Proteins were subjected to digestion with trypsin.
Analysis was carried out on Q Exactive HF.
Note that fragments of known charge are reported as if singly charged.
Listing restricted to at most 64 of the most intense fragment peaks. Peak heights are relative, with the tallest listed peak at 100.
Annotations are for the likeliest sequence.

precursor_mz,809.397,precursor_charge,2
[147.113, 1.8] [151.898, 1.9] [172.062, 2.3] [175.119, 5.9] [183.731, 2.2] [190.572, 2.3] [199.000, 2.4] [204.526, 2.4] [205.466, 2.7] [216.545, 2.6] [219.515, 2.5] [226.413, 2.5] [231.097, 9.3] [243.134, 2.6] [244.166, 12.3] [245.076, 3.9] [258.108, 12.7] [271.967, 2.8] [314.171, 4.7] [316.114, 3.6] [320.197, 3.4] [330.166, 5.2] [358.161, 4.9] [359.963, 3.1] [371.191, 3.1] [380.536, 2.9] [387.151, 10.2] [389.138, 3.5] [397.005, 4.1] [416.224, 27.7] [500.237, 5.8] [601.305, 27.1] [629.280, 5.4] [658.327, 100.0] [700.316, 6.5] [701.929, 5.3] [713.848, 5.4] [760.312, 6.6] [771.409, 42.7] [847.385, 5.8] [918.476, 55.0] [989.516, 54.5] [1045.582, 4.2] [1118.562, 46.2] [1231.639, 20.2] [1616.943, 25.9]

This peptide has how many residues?
Its length is 17 residues.

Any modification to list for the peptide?
Modifications to report: none.

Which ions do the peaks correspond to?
{"y1": 175.119, "y4": 416.224, "y7": 601.305, "y8": 658.327, "y9": 771.409, "y10": 918.476, "y11": 989.516, "y12": 1118.562, "y13": 1231.639, "b3": 258.108, "b4": 387.151, "b5": 500.237, "b6": 629.280, "b7": 700.316, "b8": 847.385, "internal EL": 243.134, "internal DE": 245.076, "internal LEA": 314.171, "internal ADE": 316.114, "internal DEL": 358.161}

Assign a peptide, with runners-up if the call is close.
- AADELEAFLGGGAPGSR	0.99

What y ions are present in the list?
y1, y4, y7, y8, y9, y10, y11, y12 and y13.